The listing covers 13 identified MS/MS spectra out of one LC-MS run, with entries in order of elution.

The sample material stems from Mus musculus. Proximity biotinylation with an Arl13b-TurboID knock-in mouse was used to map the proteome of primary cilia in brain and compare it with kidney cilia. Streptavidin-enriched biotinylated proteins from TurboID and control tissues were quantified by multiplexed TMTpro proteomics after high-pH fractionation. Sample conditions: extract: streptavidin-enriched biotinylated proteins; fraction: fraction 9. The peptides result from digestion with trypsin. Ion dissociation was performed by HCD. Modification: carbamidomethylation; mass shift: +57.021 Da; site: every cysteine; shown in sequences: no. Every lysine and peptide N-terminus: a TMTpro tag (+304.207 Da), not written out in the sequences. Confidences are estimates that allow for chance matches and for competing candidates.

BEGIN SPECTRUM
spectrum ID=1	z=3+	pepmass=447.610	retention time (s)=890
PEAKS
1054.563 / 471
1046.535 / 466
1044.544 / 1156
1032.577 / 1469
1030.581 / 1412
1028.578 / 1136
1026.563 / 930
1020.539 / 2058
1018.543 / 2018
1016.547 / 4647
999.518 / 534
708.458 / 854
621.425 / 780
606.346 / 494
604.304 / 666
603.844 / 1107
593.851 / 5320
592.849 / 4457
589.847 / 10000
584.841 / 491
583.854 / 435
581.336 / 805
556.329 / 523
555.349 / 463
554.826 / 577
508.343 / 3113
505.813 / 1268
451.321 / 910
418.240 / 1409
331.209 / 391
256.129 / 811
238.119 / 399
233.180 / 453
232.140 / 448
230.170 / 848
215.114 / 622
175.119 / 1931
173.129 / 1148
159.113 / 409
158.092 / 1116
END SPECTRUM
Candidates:
1. KGESVGR | highly likely, 90%
Explained peaks: y1-NH3 (158.092) | y1 (175.119) | y2-NH3 (215.114) | y2 (232.140) | y3 (331.209) | y4 (418.240) | b4++ (505.813) | b5++ (555.349) | b6++ (583.854) | y6 (604.304)

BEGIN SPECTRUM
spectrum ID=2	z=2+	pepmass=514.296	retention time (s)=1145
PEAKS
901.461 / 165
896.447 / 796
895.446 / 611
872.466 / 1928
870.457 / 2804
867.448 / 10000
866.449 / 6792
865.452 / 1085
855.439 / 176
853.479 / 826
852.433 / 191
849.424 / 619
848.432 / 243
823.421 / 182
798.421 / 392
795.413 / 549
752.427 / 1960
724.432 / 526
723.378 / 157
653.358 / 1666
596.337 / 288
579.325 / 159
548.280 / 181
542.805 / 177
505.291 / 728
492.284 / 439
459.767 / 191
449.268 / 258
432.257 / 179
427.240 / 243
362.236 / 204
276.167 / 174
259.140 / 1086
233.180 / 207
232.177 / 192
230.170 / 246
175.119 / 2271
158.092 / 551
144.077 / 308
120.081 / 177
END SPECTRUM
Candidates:
1. GSFGVTR | almost certain, 99%
Explained peaks: imm F (120.081) | y1-NH3 (158.092) | y1 (175.119) | y2-NH3 (259.140) | y2 (276.167) | b1 (362.236) | y4 (432.257) | b2 (449.268) | prec-H2O++ (505.291) | y5 (579.325) | b3 (596.337) | b4 (653.358) | a5 (724.432) | b5 (752.427) | b6 (853.479)

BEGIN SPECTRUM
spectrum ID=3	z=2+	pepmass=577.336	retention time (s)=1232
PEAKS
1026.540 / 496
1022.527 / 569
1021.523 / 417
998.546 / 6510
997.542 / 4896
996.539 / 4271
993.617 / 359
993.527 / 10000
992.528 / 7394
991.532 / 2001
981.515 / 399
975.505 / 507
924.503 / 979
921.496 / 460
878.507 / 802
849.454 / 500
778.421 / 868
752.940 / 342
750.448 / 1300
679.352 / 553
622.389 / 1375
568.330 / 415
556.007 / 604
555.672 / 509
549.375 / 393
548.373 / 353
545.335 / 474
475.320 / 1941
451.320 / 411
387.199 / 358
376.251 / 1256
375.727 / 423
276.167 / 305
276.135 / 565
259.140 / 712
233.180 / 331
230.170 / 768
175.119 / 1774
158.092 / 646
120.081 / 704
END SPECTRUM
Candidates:
1. AVFQQTR | almost certain, 99%
Explained peaks: imm F (120.081) | y1-NH3 (158.092) | y1 (175.119) | y2-NH3 (259.140) | y2 (276.167) | b1 (376.251) | y3-NH3 (387.199) | b2 (475.320) | prec-H2O++ (568.330) | b3 (622.389) | y5 (679.352) | b4 (750.448) | y6 (778.421) | b5 (878.507)

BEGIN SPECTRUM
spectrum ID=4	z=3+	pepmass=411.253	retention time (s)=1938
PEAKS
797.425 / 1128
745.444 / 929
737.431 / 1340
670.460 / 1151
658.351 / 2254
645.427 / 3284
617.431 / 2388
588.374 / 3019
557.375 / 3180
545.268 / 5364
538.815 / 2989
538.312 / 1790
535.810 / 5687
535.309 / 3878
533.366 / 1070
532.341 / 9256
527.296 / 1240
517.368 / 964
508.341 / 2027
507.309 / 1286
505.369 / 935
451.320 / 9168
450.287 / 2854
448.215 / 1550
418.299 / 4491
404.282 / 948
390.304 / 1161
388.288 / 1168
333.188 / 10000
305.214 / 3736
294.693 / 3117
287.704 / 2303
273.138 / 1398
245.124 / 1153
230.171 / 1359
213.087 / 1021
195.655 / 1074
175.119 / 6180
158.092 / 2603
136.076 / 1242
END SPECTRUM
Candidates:
1. LRLPDASR | almost certain, 99%
Explained peaks: y1-NH3 (158.092) | y1 (175.119) | internal PD (213.087) | y2-NH3 (245.124) | y5++ (273.138) | b2++ (287.704) | intact tag (305.214) | y3 (333.188) | a1 (390.304) | b1 (418.299) | y4 (448.215) | b5++ (450.287) | y5 (545.268) | b2-NH3 (557.375) | y6 (658.351) | b3-NH3 (670.460) | y7-NH3 (797.425)

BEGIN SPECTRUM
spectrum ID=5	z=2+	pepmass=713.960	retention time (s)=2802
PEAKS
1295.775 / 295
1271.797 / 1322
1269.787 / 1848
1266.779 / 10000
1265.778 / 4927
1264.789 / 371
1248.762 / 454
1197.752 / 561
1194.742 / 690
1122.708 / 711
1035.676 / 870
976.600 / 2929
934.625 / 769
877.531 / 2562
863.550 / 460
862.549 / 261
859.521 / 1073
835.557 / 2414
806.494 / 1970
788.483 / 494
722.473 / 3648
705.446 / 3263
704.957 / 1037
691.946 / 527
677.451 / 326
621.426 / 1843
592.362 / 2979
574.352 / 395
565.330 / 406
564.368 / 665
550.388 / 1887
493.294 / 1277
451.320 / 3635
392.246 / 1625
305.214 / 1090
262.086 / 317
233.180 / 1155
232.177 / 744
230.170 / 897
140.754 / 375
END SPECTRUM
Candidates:
1. STVITAVK | almost certain, 99%
Explained peaks: intact tag (305.214) | b1 (392.246) | y1 (451.320) | b2 (493.294) | y2 (550.388) | a3 (564.368) | b3-H2O (574.352) | b3 (592.362) | y3 (621.426) | a4 (677.451) | prec-H2O++ (704.957) | b4 (705.446) | y4 (722.473) | b5-H2O (788.483) | b5 (806.494) | y5 (835.557) | b6-H2O (859.521) | b6 (877.531) | y6 (934.625) | b7 (976.600) | y7 (1035.676)

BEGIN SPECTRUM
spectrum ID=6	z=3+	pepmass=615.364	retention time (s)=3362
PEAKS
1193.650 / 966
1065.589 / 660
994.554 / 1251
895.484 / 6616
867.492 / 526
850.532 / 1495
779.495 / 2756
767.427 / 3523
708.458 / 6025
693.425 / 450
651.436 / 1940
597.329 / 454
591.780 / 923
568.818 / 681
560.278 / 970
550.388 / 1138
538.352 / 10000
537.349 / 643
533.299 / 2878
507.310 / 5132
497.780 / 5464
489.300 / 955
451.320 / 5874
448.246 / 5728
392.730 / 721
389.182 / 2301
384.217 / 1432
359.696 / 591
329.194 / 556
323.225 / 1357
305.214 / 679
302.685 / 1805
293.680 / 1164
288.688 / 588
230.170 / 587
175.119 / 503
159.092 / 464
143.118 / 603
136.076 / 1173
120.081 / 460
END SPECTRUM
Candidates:
1. TTPYQVAAGISK | almost certain, 99%
Explained peaks: imm Y (136.076) | intact tag (305.214) | internal PYQ (389.182) | y1 (451.320) | b2-H2O (489.300) | b2 (507.310) | y2 (538.352) | y3 (651.436) | y4 (708.458) | b4 (767.427) | y5 (779.495) | y6 (850.532) | a5 (867.492) | b5 (895.484) | b6 (994.554) | b7 (1065.589) | b9 (1193.650)

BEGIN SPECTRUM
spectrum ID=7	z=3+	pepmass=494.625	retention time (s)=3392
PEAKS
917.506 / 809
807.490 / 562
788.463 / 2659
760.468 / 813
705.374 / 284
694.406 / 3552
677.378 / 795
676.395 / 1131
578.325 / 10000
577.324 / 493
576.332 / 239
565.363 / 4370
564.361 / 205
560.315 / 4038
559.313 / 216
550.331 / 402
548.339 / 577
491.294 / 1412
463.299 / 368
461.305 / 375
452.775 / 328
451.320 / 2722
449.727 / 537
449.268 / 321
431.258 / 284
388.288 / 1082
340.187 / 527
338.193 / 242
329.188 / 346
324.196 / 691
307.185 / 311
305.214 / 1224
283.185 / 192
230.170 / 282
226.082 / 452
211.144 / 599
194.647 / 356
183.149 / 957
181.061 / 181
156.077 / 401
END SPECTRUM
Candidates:
1. WSPLENK | almost certain, 99%
Explained peaks: internal PL-CO (183.149) | internal PL (211.144) | y2++ (283.185) | intact tag (305.214) | internal PLE (340.187) | y1 (451.320) | y5++ (452.775) | a1 (463.299) | b1 (491.294) | y2-NH3 (548.339) | a2 (550.331) | b2-H2O (560.315) | y2 (565.363) | b2 (578.325) | y3-H2O (676.395) | y3-NH3 (677.378) | y3 (694.406) | a4 (760.468) | b4 (788.463) | y4 (807.490) | b5 (917.506)

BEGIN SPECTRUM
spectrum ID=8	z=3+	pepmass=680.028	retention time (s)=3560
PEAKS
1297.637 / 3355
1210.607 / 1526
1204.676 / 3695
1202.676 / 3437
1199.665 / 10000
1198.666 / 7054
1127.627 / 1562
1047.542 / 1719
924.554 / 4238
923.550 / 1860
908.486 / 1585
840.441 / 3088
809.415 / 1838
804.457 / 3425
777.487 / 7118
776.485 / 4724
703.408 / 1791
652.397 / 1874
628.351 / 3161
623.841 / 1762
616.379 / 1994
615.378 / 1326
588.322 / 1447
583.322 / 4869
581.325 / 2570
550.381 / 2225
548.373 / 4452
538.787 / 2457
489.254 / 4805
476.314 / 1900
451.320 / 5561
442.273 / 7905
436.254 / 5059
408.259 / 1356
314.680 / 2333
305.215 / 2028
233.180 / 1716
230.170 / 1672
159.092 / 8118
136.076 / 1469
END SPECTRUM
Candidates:
1. HWISYNETSSQLLR | almost certain, 99%
Explained peaks: imm Y (136.076) | imm W (159.092) | intact tag (305.215) | b2++ (314.680) | b1 (442.273) | y5 (616.379) | b2 (628.351) | y6 (703.408) | y7 (804.457) | y9 (1047.542) | y10 (1210.607) | y11 (1297.637)

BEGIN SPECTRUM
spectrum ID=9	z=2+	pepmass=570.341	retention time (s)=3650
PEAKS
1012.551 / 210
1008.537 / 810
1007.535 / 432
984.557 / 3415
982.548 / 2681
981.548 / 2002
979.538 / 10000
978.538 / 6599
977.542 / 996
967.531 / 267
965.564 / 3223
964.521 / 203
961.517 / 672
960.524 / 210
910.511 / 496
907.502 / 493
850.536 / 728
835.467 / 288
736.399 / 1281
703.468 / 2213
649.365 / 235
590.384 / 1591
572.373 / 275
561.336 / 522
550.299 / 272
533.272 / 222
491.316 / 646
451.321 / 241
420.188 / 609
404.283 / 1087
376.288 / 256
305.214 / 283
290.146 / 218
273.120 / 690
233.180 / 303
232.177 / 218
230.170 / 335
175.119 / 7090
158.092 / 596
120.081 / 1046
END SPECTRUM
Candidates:
1. VSVLFDR | almost certain, 99%
Explained peaks: imm F (120.081) | y1-NH3 (158.092) | y1 (175.119) | y2-NH3 (273.120) | y2 (290.146) | intact tag (305.214) | a1 (376.288) | b1 (404.283) | y3-NH3 (420.188) | b2 (491.316) | y4-NH3 (533.272) | y4 (550.299) | prec-H2O++ (561.336) | b3-H2O (572.373) | b3 (590.384) | y5 (649.365) | b4 (703.468) | y6 (736.399) | b5 (850.536) | b6 (965.564)

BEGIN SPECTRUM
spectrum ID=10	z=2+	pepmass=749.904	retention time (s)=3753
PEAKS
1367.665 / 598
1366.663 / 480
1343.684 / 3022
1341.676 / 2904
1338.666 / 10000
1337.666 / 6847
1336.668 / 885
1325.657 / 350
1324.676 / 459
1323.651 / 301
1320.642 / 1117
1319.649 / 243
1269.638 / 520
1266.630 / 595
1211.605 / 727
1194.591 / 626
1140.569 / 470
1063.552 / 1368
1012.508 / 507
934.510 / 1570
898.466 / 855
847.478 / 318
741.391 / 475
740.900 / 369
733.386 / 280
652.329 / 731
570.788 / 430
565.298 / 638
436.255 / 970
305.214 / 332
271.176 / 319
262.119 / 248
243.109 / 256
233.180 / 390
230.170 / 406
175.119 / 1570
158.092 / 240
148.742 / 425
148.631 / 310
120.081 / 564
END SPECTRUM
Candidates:
1. MESVFNQAIR | almost certain, 99%
Explained peaks: imm F (120.081) | y1-NH3 (158.092) | y1 (175.119) | y2-NH3 (271.176) | intact tag (305.214) | b1 (436.255) | b2 (565.298) | b3 (652.329) | b4-H2O (733.386) | prec-H2O++ (740.900) | prec-NH3++ (741.391) | y7 (847.478) | b5 (898.466) | y8 (934.510) | b6 (1012.508) | y9 (1063.552) | b7 (1140.569) | b8 (1211.605)

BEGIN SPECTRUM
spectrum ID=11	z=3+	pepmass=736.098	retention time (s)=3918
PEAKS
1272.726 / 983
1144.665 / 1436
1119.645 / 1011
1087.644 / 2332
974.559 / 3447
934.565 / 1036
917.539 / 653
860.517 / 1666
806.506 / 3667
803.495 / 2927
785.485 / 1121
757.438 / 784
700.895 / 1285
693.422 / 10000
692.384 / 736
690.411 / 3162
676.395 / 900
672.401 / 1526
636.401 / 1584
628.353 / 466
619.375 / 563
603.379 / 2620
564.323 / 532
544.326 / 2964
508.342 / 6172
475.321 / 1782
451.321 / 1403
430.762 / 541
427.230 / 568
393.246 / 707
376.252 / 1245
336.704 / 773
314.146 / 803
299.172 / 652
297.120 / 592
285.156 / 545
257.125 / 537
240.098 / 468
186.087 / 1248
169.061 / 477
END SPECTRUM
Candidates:
1. AVQSIGNLGQQLGQGK | almost certain, 99%
Explained peaks: internal GQ (186.087) | internal QQ (257.125) | internal IGN (285.156) | internal LGQ (299.172) | internal GQQ (314.146) | b1 (376.252) | internal LGQQ (427.230) | y1 (451.321) | b2 (475.321) | y2 (508.342) | b3 (603.379) | y3-NH3 (619.375) | y3 (636.401) | b4-H2O (672.401) | y4-NH3 (676.395) | b4 (690.411) | y4 (693.422) | b5-H2O (785.485) | b5 (803.495) | y5 (806.506) | b6 (860.517) | y6-NH3 (917.539) | y6 (934.565) | b7 (974.559) | b8 (1087.644) | y8 (1119.645) | b9 (1144.665) | b10 (1272.726)

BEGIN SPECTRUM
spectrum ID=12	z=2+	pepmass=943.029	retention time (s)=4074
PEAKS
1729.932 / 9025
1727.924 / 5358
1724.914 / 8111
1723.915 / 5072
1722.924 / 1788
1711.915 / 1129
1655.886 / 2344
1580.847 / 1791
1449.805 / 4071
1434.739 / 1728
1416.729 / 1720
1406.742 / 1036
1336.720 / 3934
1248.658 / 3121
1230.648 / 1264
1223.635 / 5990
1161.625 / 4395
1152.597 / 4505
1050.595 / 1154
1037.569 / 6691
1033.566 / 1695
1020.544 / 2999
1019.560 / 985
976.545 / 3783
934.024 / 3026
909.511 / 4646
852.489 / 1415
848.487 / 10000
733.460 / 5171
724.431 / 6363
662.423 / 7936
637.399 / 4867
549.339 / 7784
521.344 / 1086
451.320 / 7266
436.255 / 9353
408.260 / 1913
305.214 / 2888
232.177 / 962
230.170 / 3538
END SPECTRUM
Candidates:
1. MLLADQGQSWK | almost certain, 99%
Explained peaks: intact tag (305.214) | a1 (408.260) | b1 (436.255) | y1 (451.320) | a2 (521.344) | b2 (549.339) | y2 (637.399) | b3 (662.423) | y3 (724.431) | b4 (733.460) | b5 (848.487) | y4 (852.489) | y5 (909.511) | prec-H2O++ (934.024) | b6 (976.545) | y6-H2O (1019.560) | y6-NH3 (1020.544) | b7 (1033.566) | y6 (1037.569) | y7 (1152.597) | b8 (1161.625) | y8 (1223.635) | b9-H2O (1230.648) | b9 (1248.658) | y9 (1336.720) | a10 (1406.742) | b10-H2O (1416.729) | b10 (1434.739) | y10 (1449.805)

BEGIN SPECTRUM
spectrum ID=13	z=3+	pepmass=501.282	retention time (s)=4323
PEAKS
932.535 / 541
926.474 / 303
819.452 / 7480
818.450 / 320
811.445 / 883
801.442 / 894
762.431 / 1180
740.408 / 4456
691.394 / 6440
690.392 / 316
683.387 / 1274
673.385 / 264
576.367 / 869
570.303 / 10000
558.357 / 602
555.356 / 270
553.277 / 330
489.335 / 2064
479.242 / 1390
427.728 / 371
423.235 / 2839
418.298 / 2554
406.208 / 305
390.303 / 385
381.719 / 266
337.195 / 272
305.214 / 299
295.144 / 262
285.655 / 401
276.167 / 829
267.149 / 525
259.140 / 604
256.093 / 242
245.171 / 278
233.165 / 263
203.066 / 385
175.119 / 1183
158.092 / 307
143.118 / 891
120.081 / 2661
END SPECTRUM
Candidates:
1. LASDAGIFFTR | almost certain, 99%
Explained peaks: imm F (120.081) | y1-NH3 (158.092) | y1 (175.119) | internal SD (203.066) | y2-NH3 (259.140) | internal FF-CO (267.149) | y2 (276.167) | y4++ (285.655) | internal FF (295.144) | intact tag (305.214) | a1 (390.303) | y3-NH3 (406.208) | b1 (418.298) | y3 (423.235) | b2 (489.335) | y4-NH3 (553.277) | b3-H2O (558.357) | y4 (570.303) | b3 (576.367) | b4-H2O (673.385) | y5 (683.387) | b4 (691.394) | y6 (740.408) | b5 (762.431) | b6-H2O (801.442) | y7 (811.445) | b6 (819.452) | y8 (926.474) | b7 (932.535)